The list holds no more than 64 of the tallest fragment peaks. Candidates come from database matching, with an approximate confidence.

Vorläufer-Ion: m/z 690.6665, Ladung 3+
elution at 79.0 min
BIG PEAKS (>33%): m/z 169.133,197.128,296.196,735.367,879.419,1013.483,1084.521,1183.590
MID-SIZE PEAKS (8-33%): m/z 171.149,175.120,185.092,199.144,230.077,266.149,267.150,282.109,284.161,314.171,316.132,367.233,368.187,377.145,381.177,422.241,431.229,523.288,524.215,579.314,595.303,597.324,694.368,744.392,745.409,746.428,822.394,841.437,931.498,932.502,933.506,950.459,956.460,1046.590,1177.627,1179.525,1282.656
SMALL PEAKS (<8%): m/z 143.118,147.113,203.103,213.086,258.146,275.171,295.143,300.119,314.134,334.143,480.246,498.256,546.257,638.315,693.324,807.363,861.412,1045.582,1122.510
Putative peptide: VVDPSVFFGGDAGSPDTFQK (prob. 99%)
Calculated mass: 2068.9742 Da; Precursor mass error: +1.7 ppm; Intensity explained: 36%; Bonds covered: 16 of 19; Precursor neutral mass: 2068.978 Da; Order not shown by the fragments: P4-S5, G10-D11
Labelled peaks:
  147.113 y1
  171.149 a2
  199.144 b2
  230.077 internal GGD
  258.146 y2-17
  266.149 internal PSV-18
  275.171 y2
  282.109 internal DPS-18
  284.161 internal PSV
  300.119 internal DPS
  314.134 internal PDT
  314.171 b3
  368.187 y6(2+)
  377.145 internal FGGD
  422.241 y3
  431.229 internal PSVF
  480.246 b5-18
  498.256 b5
  523.288 y4
  579.314 b6-18
  597.324 b6
  638.315 y5
  735.367 y6
  744.392 b7
  822.394 y7
  861.412 y8-18
  879.419 y8
  950.459 y9
  1122.510 y11
  1179.525 y12

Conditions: Material from Paracoccus denitrificans SD1 was analysed. Sample details: material: cells. The proteins were cleaved with trypsin. Spectra were recorded on Orbitrap Exploris 480 using HCD fragmentation.